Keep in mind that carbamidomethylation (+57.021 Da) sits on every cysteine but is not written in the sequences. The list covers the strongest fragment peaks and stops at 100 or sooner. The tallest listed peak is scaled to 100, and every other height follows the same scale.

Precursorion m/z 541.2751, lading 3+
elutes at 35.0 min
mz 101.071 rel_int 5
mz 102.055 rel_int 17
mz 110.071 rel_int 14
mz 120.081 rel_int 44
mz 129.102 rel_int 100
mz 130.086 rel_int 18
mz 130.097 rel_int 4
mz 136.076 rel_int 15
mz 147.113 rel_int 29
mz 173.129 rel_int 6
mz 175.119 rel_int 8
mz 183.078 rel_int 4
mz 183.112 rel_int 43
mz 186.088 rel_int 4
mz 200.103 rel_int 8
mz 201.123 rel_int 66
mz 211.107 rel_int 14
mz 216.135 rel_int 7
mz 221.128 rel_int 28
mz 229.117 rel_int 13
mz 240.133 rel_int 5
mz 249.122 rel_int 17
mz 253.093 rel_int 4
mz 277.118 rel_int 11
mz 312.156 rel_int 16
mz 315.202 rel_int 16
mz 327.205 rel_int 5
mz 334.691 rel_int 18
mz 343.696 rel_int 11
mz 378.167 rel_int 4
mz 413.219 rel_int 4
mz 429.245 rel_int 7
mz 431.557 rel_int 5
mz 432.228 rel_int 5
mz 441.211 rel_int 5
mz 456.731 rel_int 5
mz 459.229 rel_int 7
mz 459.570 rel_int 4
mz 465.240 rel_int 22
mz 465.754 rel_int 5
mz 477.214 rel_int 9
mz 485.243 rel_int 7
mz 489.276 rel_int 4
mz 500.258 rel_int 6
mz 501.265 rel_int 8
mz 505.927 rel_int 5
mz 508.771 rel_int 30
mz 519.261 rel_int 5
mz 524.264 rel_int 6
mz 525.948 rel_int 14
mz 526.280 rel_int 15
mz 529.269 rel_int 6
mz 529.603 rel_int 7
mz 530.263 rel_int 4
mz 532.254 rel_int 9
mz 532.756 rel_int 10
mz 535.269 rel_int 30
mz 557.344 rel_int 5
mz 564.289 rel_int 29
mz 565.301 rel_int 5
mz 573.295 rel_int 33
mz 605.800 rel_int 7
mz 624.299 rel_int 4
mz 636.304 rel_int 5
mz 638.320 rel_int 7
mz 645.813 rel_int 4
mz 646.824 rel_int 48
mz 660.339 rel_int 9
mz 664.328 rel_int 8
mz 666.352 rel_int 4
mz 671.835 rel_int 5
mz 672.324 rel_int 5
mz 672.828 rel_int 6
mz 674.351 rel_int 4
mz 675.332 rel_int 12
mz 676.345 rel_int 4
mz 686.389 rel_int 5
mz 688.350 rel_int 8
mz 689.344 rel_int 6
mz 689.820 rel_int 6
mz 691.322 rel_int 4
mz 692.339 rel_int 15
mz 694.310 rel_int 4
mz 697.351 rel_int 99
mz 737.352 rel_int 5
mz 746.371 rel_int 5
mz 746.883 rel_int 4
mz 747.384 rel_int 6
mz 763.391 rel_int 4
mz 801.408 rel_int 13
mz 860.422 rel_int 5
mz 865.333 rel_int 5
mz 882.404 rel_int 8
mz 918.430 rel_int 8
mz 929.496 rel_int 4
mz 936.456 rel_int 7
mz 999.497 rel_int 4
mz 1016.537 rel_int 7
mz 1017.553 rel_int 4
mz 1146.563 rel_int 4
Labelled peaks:
147.113,y1
315.202,y3
429.245,y4
557.344,y5
686.389,y6
343.696,y6(2+)
801.408,y7
929.496,y8
1016.537,y9
508.771,y9(2+)
573.295,y10(2+)
646.824,y11(2+)
431.557,y11(3+)
697.351,y12(2+)
746.883,y13(2+)
229.117,b2
129.102,y1-H2O
130.086,y1-NH3
334.691,y6-H2O(2+)
999.497,y9-NH3
500.258,y9-NH3(2+)
564.289,y10-H2O(2+)
638.320,y11-NH3(2+)
688.350,y12-H2O(2+)
211.107,b2-H2O
312.156,b3-H2O
459.229,b4-H2O
918.430,b8-H2O
102.055,a1
201.123,a2
535.269,p-H2O(3+)
216.135,SK internal
221.128,TF-CO internal
249.122,TF internal
277.118,FE internal
378.167,TFE internal
501.265,KDEK internal
120.081,immonium F
747.384,y13(2+) 13C
Putative peptide: EVTFESKDEKNPAK
Match confidence: high
Mods: none
Chemical formula: C70H112N18O26
Monoisotopic mass: 1620.7995 Da
Explained intensity: 64%
Bond coverage: 12 of 13
From protein: 4-deoxy-L-threo-5-hexosulose-uronate ketol-isomerase (kduI, A0A139LJ02)
Location: 114-127

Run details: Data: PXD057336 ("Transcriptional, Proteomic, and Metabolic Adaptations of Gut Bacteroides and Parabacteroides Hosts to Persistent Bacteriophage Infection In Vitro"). Digestion protease: trypsin. Fragment spectra were generated by HCD and measured on Orbitrap Exploris 480.